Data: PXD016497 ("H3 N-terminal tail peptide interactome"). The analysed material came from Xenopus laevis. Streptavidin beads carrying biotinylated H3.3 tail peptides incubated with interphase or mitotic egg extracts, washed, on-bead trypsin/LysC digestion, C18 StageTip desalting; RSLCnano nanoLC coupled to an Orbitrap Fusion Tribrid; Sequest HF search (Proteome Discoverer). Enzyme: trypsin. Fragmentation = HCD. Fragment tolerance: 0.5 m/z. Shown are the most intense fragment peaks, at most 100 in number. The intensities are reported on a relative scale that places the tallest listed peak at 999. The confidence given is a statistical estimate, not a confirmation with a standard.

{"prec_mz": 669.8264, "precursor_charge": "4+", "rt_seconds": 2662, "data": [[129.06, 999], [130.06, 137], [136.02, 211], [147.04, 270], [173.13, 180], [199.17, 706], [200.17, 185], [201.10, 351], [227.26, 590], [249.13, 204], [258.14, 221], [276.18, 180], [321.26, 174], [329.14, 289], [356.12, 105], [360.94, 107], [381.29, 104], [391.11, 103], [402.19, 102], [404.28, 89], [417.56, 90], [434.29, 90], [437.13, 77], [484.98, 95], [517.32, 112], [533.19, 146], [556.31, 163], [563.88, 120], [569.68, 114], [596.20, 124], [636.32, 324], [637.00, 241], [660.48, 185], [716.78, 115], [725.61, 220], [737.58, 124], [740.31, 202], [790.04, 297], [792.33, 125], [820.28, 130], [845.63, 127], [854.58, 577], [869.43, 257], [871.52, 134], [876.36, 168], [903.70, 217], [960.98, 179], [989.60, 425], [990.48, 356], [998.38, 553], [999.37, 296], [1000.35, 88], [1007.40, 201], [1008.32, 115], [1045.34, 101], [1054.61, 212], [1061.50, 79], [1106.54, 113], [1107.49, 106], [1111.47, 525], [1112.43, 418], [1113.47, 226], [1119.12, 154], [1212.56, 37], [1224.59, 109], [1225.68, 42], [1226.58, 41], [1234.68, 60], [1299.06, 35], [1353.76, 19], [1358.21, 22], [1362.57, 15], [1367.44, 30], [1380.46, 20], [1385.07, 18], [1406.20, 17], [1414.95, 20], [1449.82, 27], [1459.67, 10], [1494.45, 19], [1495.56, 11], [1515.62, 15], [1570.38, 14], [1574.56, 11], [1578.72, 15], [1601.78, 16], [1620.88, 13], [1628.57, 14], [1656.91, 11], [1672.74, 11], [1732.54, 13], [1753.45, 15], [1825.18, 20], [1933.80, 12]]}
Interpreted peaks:
mz,ion
173.13,a2
201.10,b2
258.14,y2-18
276.18,y2
329.14,b3
381.29,y6(2+)
404.28,y3
533.19,y4
725.61,y12(2+)
790.04,y13(2+)
845.63,y14-18(2+)
854.58,y14(2+)
869.43,y23(3+)
876.36,y7
960.98,y16(2+)
989.60,y17(2+)
1007.40,y8
1008.32,y8 M+1
1106.54,y9
1234.68,y10
1449.82,y12
1578.72,y13
Suggested sequence: AEQLGAEGNVEESQKVMDEVEKTR, probability 99%
Elemental formula: C109H182N32O44S
Error: +2.1 ppm
Share of listed intensity explained: 29%
Backbone bonds with an ion: 16 of 23
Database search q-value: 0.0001
Observed mass: 2675.276 Da
Order taken from the database: L4-E7, N9-V10, S13-Q14, E19-V20, T23-R24